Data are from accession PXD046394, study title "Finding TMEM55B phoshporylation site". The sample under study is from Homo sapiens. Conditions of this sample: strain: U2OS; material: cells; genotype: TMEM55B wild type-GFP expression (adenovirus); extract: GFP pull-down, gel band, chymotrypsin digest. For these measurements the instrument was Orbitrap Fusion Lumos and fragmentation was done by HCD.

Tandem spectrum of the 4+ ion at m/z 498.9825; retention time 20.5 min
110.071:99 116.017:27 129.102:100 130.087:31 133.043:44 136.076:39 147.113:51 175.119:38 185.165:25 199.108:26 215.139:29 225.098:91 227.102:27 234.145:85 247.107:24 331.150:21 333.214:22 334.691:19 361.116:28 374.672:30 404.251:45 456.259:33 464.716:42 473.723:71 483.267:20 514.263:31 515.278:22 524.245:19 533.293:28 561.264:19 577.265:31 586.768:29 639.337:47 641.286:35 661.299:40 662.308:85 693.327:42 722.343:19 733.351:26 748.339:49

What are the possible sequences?
SHN[Deamidated]ASLHPTPEQC[Carbamidomethyl]EAVSK (90%)

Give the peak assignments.
110.071 → imm H
129.102 → y1-H2O
130.087 → y1-NH3
133.043 → imm C(cam)
147.113 → y1
199.108 → int(PT)
225.098 → b2
227.102 → int(PE)
234.145 → y2
333.214 → y3
361.116 → int(C[Carbamidomethyl]EA)
374.672 → b7++
404.251 → y4
464.716 → b9-H2O++
473.723 → b9++
515.278 → y5-H2O
524.245 → y9++
533.293 → y5
586.768 → b11++
693.327 → y6
748.339 → b7

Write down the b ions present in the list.
b2, b7, b9 and b11.

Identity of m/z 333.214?
The signal at m/z 333.214 corresponds to y3, namely the last 3 residues (VSK), charge 1+.

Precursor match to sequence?
The m/z calculates to 498.9825, so the error is +0.1 ppm.

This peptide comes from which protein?
E3 ubiquitin-protein ligase RNF213 (RNF213, Q63HN8), residues 4385 to 4402.